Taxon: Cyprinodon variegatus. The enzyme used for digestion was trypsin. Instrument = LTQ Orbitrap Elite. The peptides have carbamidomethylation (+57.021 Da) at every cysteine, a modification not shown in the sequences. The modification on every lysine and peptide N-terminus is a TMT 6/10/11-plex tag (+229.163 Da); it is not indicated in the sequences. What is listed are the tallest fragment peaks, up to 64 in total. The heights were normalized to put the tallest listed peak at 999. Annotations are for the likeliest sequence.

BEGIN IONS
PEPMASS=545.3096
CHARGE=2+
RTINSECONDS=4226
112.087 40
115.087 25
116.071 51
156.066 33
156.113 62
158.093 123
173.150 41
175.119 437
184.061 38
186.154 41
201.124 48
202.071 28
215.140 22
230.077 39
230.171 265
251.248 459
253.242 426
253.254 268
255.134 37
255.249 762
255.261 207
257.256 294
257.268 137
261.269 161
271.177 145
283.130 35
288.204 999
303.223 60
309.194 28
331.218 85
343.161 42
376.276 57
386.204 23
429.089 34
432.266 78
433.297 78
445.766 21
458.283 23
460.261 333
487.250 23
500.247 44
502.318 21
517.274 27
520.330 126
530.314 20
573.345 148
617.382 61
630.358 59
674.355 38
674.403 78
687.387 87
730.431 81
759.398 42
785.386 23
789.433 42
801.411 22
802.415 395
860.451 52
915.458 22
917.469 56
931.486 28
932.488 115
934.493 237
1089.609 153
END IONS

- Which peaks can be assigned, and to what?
  175.119 (y1+) | 288.204 (y2+) | 517.274 (y4+) | 630.358 (y5+) | 759.398 (y6+) | 331.218 (b1+) | 460.261 (b2+) | 573.345 (b3+) | 687.387 (b4+) | 802.415 (b5+) | 158.093 (y1-NH3+) | 271.177 (y2-NH3+) | 386.204 (y3-NH3+) | 500.247 (y4-NH3+) | 785.386 (b5-NH3+) | 303.223 (a1+) | 432.266 (a2+) | 1089.609 (precursor+) | 343.161 (int(IND)) | 112.087 (immonium R-NH3) | 230.171 (tag ion)

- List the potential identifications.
  TEINDLR
Confidence in the match: secure
Also possible: n/a

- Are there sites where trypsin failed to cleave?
  Missed cleavages: none.